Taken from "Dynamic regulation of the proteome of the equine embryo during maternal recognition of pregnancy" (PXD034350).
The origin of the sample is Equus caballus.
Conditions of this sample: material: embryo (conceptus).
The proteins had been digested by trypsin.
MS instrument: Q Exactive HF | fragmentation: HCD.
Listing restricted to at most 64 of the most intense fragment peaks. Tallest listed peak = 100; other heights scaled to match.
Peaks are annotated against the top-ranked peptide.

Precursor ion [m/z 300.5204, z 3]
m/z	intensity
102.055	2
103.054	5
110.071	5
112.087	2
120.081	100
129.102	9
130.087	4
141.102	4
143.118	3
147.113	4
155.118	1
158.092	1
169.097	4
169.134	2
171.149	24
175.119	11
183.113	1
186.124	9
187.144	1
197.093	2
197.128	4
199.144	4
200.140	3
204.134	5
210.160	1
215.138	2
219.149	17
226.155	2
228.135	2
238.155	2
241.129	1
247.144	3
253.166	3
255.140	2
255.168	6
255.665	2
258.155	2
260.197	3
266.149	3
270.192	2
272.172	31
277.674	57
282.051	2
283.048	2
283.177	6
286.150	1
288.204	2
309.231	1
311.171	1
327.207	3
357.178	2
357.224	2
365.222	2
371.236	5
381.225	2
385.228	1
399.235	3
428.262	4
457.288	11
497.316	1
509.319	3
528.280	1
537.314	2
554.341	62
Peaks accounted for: 112.087 imm(R-NH3) | 120.081 imm(F) | 158.092 y1-NH3 | 169.134 internal VP-CO | 171.149 internal VV-CO | 175.119 y1 | 197.128 internal VP | 199.144 internal VV | 219.149 a2 | 247.144 b2 | 272.172 y2 | 277.674 y4 2+ | 283.177 internal PK[+57.0215] | 327.207 y5 2+ | 457.288 y3 | 537.314 y4-NH3 | 554.341 y4
Interpretation: FVVPK[+57.0215]PR
Estimated probability: 90%
Precursor error: +0.6 ppm
Share of listed intensity explained: 72%
Bonds covered: 5 of 6
Observed mass: 898.539 Da
Residues the ladder does not order: F1-V2